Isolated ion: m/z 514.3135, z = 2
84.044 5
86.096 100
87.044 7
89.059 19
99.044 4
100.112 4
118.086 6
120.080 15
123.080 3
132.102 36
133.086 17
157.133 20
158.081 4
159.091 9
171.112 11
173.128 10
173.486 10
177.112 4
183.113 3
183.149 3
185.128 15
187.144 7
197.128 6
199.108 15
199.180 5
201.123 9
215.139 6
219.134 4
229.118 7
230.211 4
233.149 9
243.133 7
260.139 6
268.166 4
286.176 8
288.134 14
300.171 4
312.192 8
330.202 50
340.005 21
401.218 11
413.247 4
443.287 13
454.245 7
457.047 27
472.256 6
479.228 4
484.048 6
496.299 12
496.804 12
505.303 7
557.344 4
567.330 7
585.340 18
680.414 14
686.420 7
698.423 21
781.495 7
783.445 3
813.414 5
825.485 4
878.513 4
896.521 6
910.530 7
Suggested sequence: ALTWLIPTL [99%]
PTMs: none
Theoretical neutral mass: 1026.6114 Da
Explained intensity: 61%
Bonds covered: 7 of 8
Source protein: GATA zinc finger domain-containing protein 1 (GATAD1, Q8WUU5)
Position in protein: 184-192
Organism: Homo sapiens
Measured neutral mass: 1026.612 Da
Residues whose order the peaks leave open: A1-L2
Fragment ions:
86.096	immonium L/I
330.202	y(3)
132.102	y(1)
698.423	b(6)
157.133	a(2)
585.340	b(5)
199.108	internal-PT
185.128	b(2)
680.414	b(6)-H2O
288.134	internal-TW
443.287	y(4)
401.218	internal-LTW
171.112	internal-PT-CO
159.091	immonium W
233.149	y(2)
312.192	y(3)-H2O
286.176	b(3)
505.303	precursor-H2O++
567.330	b(5)-H2O
454.245	b(4)-H2O
896.521	b(8)
215.139	y(2)-H2O
260.139	internal-TW-CO
472.256	b(4)
878.513	b(8)-H2O
557.344	a(5)
268.166	b(3)-H2O
300.171	internal-WL
825.485	y(7)-H2O

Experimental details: The sample was prepared from Homo sapiens. Sample conditions: run type: fraction series; strain: SK-N-MC expressing HLA-A*02:01; material: cells; health: Ewing sarcoma; treatment: interferon gamma; dose: 100 IU/mL; time: 24 h; extract: HLA class I peptides (bb7.2 immunoprecipitation); fraction: 2. Enzyme: none (no digestion step). Instrument and fragmentation method: Orbitrap Fusion, HCD.